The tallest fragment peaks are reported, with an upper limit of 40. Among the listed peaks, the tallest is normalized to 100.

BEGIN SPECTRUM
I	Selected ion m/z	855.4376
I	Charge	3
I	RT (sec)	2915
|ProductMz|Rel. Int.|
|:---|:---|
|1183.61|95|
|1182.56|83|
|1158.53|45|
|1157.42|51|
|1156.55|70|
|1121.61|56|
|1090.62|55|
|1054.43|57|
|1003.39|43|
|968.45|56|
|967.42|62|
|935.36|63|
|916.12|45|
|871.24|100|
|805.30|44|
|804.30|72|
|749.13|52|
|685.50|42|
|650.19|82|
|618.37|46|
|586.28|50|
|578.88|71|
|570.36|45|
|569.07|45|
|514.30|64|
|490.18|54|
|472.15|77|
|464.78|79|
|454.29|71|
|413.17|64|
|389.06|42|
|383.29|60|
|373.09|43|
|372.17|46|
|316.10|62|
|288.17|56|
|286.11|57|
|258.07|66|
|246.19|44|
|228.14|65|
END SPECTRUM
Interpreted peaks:
m/z 618.37: y5+
m/z 804.30: y6+
m/z 967.42: y7+
m/z 1182.56: y9+
m/z 383.29: b3+
m/z 372.17: b6++
m/z 871.24: b7+
m/z 464.78: b8++
m/z 514.30: b9++
m/z 578.88: b10++
m/z 1156.55: b10+ or y19++
m/z 805.30: y6+ M+1
Shortlist:
1. RPEM[+15.9949]NVQGVELLSQYWESVRK (confidence 0.99)
PTMs: oxidation on M4; Molecular formula: C112H178N32O35S; Calculated monoisotopic mass: 2563.2853 Da; Bonds covered: 10 of 20; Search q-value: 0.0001; Precursor neutral mass: 2563.291 Da; Stretches of unproven order: R1-E3, M4-V6, S13-Q14, E17-K21

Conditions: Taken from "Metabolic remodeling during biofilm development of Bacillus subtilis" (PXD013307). Species of origin: Bacillus subtilis subsp. subtilis NCIB 3610 = ATCC 6051 = DSM 10. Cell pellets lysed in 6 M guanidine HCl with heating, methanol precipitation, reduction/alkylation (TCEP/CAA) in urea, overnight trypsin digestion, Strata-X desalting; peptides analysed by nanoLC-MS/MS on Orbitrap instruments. Recorded for this sample: strain: NCIB 3610; material: pellicle biofilm cells; time: 32 h. The digest was prepared with trypsin. Fragment ions were generated by HCD. Fragment masses are of low resolution, good to about 0.5 m/z.